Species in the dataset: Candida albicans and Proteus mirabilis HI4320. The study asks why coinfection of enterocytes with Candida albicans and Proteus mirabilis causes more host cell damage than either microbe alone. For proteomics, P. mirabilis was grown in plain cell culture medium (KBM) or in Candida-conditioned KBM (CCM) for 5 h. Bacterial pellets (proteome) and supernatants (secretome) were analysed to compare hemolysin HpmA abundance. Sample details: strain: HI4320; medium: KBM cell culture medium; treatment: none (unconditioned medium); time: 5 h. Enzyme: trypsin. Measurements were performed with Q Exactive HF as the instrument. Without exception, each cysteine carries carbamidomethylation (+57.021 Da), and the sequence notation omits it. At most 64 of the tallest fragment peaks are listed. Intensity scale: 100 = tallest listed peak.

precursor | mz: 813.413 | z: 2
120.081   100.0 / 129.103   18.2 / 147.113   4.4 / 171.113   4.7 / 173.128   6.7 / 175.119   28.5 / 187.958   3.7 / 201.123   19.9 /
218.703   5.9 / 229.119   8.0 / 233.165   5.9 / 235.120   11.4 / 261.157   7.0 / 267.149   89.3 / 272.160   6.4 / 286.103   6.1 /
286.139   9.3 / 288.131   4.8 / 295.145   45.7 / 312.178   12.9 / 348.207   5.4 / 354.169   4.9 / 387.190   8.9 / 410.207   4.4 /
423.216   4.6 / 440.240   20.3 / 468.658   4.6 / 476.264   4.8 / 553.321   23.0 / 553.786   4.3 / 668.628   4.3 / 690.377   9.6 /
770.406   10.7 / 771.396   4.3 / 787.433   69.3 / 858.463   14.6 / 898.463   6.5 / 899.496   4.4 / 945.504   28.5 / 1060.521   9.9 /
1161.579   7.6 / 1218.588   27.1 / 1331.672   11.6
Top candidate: FFLGTDSAPHLQHR
Confidence: firm, 99%
Lower-ranked matches: none found
Chemical formula: C74H108N22O20
Theoretical neutral mass: 1624.8110 Da
Intensity explained: 79%
Bonds covered: 12 of 13
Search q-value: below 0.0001
Source protein: Dihydroorotase (pyrC, B4EYX5)
Taxon: Proteus mirabilis
Precursor neutral mass: 1624.811 Da
Peak annotations:
- immonium F, 120.081
- internal LG, 171.113
- y1, 175.119
- internal PH, 235.120
- a2, 267.149
- internal LGT, 272.160
- b2, 295.145
- y2, 312.178
- internal LGTD, 387.190
- y3-17, 423.216
- y3, 440.240
- internal PHLQ, 476.264
- y4, 553.321
- y5, 690.377
- y6-17, 770.406
- y6, 787.433
- y7, 858.463
- y8, 945.504
- y9, 1060.521
- y10, 1161.579
- y11, 1218.588
- y12, 1331.672